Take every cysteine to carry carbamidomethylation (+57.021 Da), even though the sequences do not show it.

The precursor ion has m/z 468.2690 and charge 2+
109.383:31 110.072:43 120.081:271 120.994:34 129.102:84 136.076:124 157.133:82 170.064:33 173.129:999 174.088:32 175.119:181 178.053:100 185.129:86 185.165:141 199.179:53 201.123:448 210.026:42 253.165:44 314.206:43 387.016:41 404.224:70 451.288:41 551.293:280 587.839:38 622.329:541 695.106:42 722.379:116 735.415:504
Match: SLLAFTQR (prob. 99%)
Modified residues: none; Molecular formula: C42H70N12O12; Precursor mass error: -0.2 ppm; Share of listed intensity explained: 77%; Bond coverage: 5 of 7; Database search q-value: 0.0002; Precursor neutral mass: 934.523 Da
Ions assigned: a2 173.129 | y5 622.329 | y6 735.415 | b2 201.123 | y4 551.293 | Imm-F 120.081 | y1 175.119 | int(LA) 185.129 | int(LA-CO) 157.133 | y3 404.224 | b3 314.206

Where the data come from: Peptides were generated by digestion with trypsin. Spectrometer: Orbitrap Fusion. Where isotope peaks gave a fragment's charge, it was converted to its singly charged m/z.